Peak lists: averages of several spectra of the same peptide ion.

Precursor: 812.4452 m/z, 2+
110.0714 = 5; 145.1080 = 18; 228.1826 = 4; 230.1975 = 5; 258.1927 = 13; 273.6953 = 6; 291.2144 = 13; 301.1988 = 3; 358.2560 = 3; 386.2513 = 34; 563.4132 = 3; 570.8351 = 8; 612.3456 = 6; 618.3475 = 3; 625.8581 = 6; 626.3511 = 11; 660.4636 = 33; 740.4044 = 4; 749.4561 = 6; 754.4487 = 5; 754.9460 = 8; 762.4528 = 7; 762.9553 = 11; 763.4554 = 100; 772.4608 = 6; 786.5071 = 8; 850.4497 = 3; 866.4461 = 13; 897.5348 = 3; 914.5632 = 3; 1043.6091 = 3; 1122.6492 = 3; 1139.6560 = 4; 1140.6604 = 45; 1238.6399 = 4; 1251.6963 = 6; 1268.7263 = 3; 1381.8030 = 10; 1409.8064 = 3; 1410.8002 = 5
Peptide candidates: {"[+144.1021]-LQPEQGS[+79.9663]PK[+144.1021]K[+144.1021]": "almost certain"}
Calculated monoisotopic mass: 1622.8758 Da
Fragment assignments:
291.2144 → y1+
563.4132 → y2+
660.4636 → y3+
1238.6399 → y8+
258.1927 → b1+
386.2513 → b2+
612.3456 → b4+
740.4044 → b5+
786.5071 → y5-H3PO4+
914.5632 → y6-H3PO4+
1043.6091 → y7-H3PO4+
1140.6604 → y8-H3PO4+
570.8351 → y8-H3PO4++
1268.7263 → y9-H3PO4+
866.4461 → b7-H3PO4+
618.3475 → b9-H3PO4++
230.1975 → a1+
358.2560 → a2+
763.4554 → p-H3PO4++
145.1080 → intact tag

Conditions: Taxon: Mus musculus. Fragmented by HCD.